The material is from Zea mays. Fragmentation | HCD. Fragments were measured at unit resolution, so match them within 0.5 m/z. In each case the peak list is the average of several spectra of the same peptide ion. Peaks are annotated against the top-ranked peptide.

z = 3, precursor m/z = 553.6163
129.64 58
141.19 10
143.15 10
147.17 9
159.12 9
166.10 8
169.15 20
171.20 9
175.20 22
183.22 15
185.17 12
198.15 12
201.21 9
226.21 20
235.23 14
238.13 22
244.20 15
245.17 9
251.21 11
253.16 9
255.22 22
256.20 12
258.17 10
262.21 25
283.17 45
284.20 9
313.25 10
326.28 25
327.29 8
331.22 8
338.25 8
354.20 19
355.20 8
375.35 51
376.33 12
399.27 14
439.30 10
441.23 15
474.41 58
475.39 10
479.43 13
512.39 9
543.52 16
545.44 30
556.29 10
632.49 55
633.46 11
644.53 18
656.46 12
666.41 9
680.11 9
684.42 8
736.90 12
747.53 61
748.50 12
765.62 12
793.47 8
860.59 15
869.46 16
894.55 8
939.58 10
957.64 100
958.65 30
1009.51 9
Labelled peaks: y1 +R = 175.20, y2 +S = 262.21, y3 +L = 375.35, y4 +V = 474.41, y5 +A = 545.44, y6 +S = 632.49, y7 +D = 747.53, y8 +I = 860.59, y9 +P = 957.64, y9^2 = 479.43, y10^2 +K = 543.52, y12^2 +SD = 644.53, y13^2 +A = 680.11, y15^2 +GG = 736.90, y16^2 +G = 765.62, b3 +EGG = 244.20, b2-18 = 169.15, b3-18 = 226.21, b4-18 = 283.17, b5-18 = 354.20, b6-18 = 441.23, b7-18 = 556.29, b8-18 = 684.42, b10-18 = 894.55, b11-18 = 1009.51, a2 = 159.12, y3 isotope = 376.33, y4 isotope = 475.39, y6 isotope = 633.46, y7 isotope = 748.50, y9 isotope = 958.65
Potential peptides:
1. EGGGASDKPIDSAVLSR (very strong, 99%)
Chemical formula: C68H115N21O27
Calculated mass: 1657.8271 Da
Explained intensity: 64%
Bond coverage: 15 of 16